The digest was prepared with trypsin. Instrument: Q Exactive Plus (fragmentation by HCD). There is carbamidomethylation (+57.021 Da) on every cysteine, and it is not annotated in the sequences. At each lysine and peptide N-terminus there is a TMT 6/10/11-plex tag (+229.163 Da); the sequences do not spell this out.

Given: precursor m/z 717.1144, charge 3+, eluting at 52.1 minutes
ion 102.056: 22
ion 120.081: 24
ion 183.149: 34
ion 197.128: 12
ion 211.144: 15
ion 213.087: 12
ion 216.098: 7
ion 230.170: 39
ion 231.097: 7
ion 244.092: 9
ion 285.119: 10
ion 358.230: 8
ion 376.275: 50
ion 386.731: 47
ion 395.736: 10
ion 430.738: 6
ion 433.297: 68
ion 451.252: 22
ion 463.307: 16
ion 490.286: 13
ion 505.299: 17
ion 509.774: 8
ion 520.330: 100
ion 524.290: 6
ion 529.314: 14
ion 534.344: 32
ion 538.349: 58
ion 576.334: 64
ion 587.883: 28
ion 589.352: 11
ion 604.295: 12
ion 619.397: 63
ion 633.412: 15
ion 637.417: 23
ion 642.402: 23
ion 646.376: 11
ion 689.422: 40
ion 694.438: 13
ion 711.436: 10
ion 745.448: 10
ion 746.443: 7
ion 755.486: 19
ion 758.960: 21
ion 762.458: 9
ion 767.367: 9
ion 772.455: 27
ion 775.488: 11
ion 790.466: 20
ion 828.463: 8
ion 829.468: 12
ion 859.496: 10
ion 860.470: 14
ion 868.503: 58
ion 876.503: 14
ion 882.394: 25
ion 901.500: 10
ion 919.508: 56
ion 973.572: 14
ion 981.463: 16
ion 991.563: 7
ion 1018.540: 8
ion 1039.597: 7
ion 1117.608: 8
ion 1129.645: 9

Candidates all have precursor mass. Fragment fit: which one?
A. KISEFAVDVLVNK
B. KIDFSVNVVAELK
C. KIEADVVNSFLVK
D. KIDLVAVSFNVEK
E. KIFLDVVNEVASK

E, sequence KIFLDVVNEVASK. The matched b and y ions number 1 for A, 1 for B, 1 for C, 1 for D and 11 for E.

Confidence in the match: high
Assigned peaks: [(538.349, "b5²⁺"), (376.275, "y1"), (230.170, "tag ion"), (534.344, "y3"), (587.883, "b6²⁺"), (120.081, "imm F"), (637.417, "b7²⁺"), (102.056, "imm E"), (758.960, "b9²⁺"), (463.307, "y2"), (633.412, "y4"), (876.503, "y6"), (694.438, "b8²⁺"), (711.436, "precursor-NH3³⁺"), (762.458, "y5")]